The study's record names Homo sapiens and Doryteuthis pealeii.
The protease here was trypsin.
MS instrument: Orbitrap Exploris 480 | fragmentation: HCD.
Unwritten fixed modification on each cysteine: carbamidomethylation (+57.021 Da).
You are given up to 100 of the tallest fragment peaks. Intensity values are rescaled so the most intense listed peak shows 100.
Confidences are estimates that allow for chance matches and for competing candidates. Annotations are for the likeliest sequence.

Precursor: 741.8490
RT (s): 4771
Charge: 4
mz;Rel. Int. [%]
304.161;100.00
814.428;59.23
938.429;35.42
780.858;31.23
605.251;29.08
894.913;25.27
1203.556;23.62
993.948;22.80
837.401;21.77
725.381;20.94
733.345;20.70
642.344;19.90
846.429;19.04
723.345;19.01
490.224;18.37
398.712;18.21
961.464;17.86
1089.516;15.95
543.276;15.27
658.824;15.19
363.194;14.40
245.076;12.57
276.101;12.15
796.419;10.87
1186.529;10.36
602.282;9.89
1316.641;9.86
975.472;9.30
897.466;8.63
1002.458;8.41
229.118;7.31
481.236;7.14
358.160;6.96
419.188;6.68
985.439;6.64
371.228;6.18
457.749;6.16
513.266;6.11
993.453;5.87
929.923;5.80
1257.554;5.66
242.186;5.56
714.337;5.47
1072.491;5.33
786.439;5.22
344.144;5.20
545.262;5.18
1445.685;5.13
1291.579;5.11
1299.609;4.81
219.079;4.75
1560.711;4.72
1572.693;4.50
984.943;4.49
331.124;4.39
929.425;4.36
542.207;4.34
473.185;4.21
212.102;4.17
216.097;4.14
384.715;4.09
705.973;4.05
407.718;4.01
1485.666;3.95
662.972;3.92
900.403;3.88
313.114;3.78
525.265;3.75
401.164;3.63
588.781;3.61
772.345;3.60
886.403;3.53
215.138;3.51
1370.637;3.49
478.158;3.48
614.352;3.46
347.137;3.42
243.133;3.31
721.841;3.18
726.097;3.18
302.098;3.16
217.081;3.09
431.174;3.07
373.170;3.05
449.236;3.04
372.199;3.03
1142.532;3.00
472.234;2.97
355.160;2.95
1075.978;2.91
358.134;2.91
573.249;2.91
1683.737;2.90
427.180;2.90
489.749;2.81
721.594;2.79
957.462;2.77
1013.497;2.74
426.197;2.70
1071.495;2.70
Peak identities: y2 = 304.161, b8 = 814.428, b17++ = 938.429, y13++ = 780.858, y5 = 605.251, y15++ = 894.913, y10 = 1203.556, y17-NH3++ = 993.948, y14++ = 837.401, b7-H2O = 725.381, y6 = 733.345, b6 = 642.344, y7 = 846.429, y12++ = 723.345, y4 = 490.224, b8-H2O++ = 398.712, b9 = 961.464, b10 = 1089.516, b5 = 543.276, y11++ = 658.824, b7-H2O++ = 363.194, int DE = 245.076, int M(+15.99)Q = 276.101, b8-H2O = 796.419, y10-NH3 = 1186.529, y10++ = 602.282, y11 = 1316.641, y8 = 975.472, b9-CH4SO = 897.466, y17++ = 1002.458, int DL = 229.118, b9++ = 481.236, int LDE = 358.160, y3 = 419.188, b3 = 371.228, y17-H2O++ = 993.453, b17-NH3++ = 929.923, b2 = 242.186, y12-H2O++ = 714.337, b10-NH3 = 1072.491, a8 = 786.439, int DLD = 344.144, b10++ = 545.262, y12 = 1445.685, b12 = 1291.579, y11-NH3 = 1299.609, int AM(+15.99) = 219.079, y13 = 1560.711, int QSD = 331.124, b17-H2O++ = 929.425, int DLDE = 473.185, int QS = 216.097, b8++ = 407.718, int QSD-H2O = 313.114, b5-H2O = 525.265, int EGDV = 401.164, b11++ = 588.781, y13-NH3++ = 772.345, y15-NH3++ = 886.403, int LE-CO = 215.138, int M(+15.99)QSD = 478.158, a6 = 614.352, int AM(+15.99)Q = 347.137, int LE = 243.133, int EGD = 302.098, int DE-CO = 217.081, int SDLD = 431.174, int GDVT = 373.170, b7++ = 372.199, b9-H2O++ = 472.234, y18++ = 1075.978, int NNE = 358.134, y8-H2O = 957.462
Assignment: KLEGDVTAM(+15.99)QSDLDELNNELKDADER [99%]
Calculated mass: 2963.3666 Da
Error: +0.1 ppm
Cleavages seen: 22 of 25
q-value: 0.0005
Observed mass: 2963.367 Da